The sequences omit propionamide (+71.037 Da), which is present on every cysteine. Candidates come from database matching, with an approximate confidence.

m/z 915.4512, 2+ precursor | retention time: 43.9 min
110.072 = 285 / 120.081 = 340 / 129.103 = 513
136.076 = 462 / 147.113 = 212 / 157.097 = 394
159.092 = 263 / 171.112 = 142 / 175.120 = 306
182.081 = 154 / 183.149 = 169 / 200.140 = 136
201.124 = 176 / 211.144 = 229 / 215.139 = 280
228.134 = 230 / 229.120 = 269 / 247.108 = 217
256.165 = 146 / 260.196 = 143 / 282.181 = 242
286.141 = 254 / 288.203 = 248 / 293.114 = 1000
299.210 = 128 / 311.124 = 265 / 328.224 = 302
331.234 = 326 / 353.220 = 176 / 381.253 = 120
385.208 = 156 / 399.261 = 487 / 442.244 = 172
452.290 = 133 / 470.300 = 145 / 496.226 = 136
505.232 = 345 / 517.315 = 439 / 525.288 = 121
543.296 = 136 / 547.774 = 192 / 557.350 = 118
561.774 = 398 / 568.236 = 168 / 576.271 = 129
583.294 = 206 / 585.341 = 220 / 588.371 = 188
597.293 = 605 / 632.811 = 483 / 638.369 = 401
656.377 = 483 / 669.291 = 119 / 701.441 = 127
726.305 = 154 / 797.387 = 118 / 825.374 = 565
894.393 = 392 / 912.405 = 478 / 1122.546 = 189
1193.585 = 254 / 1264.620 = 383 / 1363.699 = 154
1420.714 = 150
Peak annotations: 110.072 = imm(H), 129.103 = int. GV-CO, 136.076 = imm(Y), 157.097 = int. GV, 171.112 = int. AV, 182.081 = y1, 183.149 = int. PL-CO, 201.124 = b2, 211.144 = int. PL, 228.134 = int. AVG, 229.120 = int. VE, 256.165 = int. LAA, 282.181 = int. PLA, 286.141 = int. GVE, 293.114 = y2-H2O, 311.124 = y2, 353.220 = int. PLAA, 385.208 = int. VGVE, 452.290 = int. PLAAV, 496.226 = b10-H2O++, 505.232 = b10++, 561.774 = b11++, 568.236 = b5, 597.293 = b12++, 632.811 = b13++, 669.291 = b6, 726.305 = b7, 825.374 = b8, 894.393 = b9-H2O, 912.405 = b9, 1122.546 = b11, 1193.585 = b12, 1264.620 = b13, 1363.699 = b14, 1420.714 = b15
Likeliest peptide: LSDHDTGVSPLAAVGVEY [near certain, 99%]
Calculated mass: 1828.8843 Da
Cleavages seen: 14 of 17
Precursor neutral mass: 1828.888 Da

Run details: Enzyme: trypsin. Spectra were acquired on Q Exactive.